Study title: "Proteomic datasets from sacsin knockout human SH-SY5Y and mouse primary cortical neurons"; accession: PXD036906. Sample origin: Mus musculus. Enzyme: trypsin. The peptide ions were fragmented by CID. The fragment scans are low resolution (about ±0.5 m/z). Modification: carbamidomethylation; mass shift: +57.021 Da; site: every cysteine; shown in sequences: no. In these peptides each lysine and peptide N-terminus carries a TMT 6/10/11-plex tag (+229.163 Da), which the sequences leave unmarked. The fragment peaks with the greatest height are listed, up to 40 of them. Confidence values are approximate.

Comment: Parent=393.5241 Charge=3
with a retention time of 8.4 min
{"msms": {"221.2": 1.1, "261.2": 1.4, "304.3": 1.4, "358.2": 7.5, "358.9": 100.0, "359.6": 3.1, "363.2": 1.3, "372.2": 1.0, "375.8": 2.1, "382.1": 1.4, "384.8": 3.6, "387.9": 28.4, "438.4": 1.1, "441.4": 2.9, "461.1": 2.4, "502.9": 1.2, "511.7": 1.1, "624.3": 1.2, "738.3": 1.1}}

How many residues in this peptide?
Residues: 7.

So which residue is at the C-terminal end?
Arginine, written R.

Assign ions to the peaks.
y5++ 359.6 | precursor-H2O+++ 387.9 | y3 441.4 | b2 461.1 | b4 738.3

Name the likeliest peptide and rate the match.
ACYNHER
How sure: 99%
Runners-up: none in contention